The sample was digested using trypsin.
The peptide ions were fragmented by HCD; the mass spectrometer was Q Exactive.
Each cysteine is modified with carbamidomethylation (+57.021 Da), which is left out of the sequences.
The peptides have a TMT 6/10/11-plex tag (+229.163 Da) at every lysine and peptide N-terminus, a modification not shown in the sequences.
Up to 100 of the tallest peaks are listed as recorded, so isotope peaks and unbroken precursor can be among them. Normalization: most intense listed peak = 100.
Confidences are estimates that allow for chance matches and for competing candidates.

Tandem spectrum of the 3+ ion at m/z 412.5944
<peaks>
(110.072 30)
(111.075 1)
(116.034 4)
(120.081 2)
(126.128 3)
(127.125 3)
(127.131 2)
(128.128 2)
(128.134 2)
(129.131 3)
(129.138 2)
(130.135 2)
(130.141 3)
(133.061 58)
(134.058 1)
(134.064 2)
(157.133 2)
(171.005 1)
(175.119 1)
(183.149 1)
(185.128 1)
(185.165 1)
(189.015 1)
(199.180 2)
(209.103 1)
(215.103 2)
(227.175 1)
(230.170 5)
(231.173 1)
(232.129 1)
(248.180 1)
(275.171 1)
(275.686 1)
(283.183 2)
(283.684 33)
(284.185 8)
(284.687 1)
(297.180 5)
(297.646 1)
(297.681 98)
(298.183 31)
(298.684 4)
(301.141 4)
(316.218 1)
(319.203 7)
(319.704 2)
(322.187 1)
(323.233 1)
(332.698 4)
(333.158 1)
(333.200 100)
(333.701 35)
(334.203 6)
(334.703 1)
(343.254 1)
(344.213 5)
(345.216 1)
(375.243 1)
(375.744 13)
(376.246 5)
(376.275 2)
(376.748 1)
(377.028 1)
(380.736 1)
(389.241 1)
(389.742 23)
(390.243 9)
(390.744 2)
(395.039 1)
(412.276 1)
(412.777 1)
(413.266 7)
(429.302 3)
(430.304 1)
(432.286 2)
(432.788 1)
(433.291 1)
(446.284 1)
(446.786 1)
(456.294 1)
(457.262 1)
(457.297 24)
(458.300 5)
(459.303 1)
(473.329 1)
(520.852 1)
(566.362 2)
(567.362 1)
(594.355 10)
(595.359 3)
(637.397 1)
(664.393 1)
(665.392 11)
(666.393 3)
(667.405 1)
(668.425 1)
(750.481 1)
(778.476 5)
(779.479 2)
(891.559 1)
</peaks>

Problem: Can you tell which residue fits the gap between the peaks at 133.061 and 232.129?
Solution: Here the gap is 99.068, a match for valine (V) with its residue mass of 99.068.

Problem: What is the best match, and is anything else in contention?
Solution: NLHALILVN
Est. probability: 0.99

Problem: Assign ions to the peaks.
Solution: 110.072 imm. H, 111.075 imm. H M+1, 116.034 y1-17, 126.128 tag reporter, 127.125 tag reporter, 127.131 tag reporter, 128.128 tag reporter, 128.134 tag reporter, 129.131 tag reporter, 129.138 tag reporter, 130.135 tag reporter, 130.141 tag reporter, 133.061 y1, 134.064 y1 M+1, 157.133 int AL-28, 185.128 int AL, 199.180 int LI-28, 209.103 int HA, 215.103 y2-17, 227.175 int LI, 230.170 tag ion, 231.173 tag ion M+1, 232.129 y2, 297.681 b3^2, 298.183 b3^2 M+1, 298.684 b3^2 M+2, 316.218 a1, 322.187 int LHA, 333.200 b4^2, 333.701 b4^2 M+1, 334.203 b4^2 M+2, 334.703 b4^2 M+3, 344.213 b1, 345.216 b1 M+1, 380.736 b5-18^2, 389.742 b5^2, 390.243 b5^2 M+1, 390.744 b5^2 M+2, 429.302 a2, 430.304 a2 M+1, 446.284 b6^2, 446.786 b6^2 M+1, 457.297 b2, 458.300 b2 M+1, 459.303 b2 M+2, 566.362 a3, 567.362 a3 M+1, 594.355 b3, 595.359 b3 M+1, 637.397 a4, 665.392 b4, 666.393 b4 M+1, 750.481 a5, 778.476 b5, 779.479 b5 M+1, 891.559 b6